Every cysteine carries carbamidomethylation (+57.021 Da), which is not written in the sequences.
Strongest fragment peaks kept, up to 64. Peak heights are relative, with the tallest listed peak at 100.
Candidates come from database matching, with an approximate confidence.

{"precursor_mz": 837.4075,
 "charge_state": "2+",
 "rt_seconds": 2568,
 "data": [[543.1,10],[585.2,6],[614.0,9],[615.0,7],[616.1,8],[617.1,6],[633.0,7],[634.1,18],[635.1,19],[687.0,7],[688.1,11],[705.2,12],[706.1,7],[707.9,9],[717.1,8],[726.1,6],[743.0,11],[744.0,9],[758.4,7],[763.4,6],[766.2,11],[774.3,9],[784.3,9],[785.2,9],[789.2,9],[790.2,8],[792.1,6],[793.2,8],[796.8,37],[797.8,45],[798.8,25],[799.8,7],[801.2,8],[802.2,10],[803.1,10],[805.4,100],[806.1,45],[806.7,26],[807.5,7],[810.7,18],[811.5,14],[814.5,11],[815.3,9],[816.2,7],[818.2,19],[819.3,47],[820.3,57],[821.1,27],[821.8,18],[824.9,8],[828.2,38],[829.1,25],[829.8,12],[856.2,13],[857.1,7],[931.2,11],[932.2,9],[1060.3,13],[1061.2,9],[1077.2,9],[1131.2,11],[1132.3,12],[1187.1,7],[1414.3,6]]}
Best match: (+42.01)-TM(+15.99)DHAELTTEQVLK, probability 99%
Molecular formula: C70H116N18O27S; Monoisotopic mass: 1672.7978 Da; Explained intensity: 18%; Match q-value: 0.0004; Residues the ladder does not order: T1-H4, E10-V12, L13-K14
What each peak is: 543.1 b4, 614.0 b5, 616.1 y5, 707.9 b12^2, 717.1 y6, 743.0 b6, 801.2 y7-17, 818.2 y7, 828.2 parent-18^2, 856.2 b7, 857.1 b7+i, 931.2 y8, 1060.3 y9, 1061.2 y9+i, 1414.3 b12

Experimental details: Digestion: trypsin. Peptides were fragmented with CID. Fragment m/z values are accurate only to about 0.5.